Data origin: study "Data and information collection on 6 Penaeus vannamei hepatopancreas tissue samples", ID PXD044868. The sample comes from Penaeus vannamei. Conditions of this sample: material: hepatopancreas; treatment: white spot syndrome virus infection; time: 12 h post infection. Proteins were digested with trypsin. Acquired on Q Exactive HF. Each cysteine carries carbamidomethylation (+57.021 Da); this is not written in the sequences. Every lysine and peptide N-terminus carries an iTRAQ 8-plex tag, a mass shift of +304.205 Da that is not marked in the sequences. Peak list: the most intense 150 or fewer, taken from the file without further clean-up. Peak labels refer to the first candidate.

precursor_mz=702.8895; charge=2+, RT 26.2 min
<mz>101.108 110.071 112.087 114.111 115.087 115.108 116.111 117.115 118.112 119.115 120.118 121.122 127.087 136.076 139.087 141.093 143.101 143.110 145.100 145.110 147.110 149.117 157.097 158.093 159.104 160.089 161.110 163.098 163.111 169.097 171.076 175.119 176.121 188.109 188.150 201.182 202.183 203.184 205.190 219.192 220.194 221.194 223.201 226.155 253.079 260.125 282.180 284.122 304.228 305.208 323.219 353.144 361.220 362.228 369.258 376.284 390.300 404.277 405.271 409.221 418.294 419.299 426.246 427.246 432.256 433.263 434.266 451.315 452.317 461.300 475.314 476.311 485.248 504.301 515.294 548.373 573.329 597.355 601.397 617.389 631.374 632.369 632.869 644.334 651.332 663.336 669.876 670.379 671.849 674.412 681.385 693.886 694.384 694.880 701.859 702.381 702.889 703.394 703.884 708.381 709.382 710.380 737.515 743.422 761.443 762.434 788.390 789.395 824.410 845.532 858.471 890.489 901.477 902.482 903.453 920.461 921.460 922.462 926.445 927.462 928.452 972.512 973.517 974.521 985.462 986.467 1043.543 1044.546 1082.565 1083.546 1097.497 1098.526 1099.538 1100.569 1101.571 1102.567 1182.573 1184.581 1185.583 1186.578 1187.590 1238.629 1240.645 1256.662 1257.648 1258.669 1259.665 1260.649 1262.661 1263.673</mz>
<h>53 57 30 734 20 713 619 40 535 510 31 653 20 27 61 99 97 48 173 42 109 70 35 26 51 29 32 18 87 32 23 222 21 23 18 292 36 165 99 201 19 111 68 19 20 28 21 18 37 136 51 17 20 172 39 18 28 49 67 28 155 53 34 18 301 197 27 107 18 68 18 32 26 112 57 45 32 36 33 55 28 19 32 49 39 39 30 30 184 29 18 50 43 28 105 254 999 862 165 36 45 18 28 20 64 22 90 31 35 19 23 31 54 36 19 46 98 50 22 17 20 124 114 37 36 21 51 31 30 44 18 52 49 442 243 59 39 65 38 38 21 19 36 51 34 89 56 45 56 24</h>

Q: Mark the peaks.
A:
175.119 y1 +R
361.220 y3 +SV
432.256 y4 +A
644.334 y6 +PD
788.390 y8 +GS
901.477 y9 +L
972.512 y10 +A
1043.543 y11 +A
362.228 b1 +G
504.301 b3 +AA
617.389 b4 +L
674.412 b5 +G
761.443 b6 +S
158.093 y1-17
743.422 b6-18
405.271 a2
476.311 a3
693.886 prec-18(2+)
702.889 prec(2+)
284.122 internal PDA
112.087 Imm-R-17
114.111 reporter ion
115.108 reporter ion
116.111 reporter ion
117.115 reporter ion
118.112 reporter ion
119.115 reporter ion
120.118 reporter ion
121.122 reporter ion
176.121 y1 13C
694.384 prec-18(2+) 13C
694.880 prec-18(2+) 13C2
703.394 prec(2+) 13C
789.395 y8 13C
902.482 y9 13C
973.517 y10 13C
974.521 y10 13C2
1044.546 y11 13C

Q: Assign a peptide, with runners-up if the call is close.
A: GAALGSPDASVR (0.99)

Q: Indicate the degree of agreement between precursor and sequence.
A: The theoretical value, m/z 702.8910, yields a relative error of -2.2 ppm.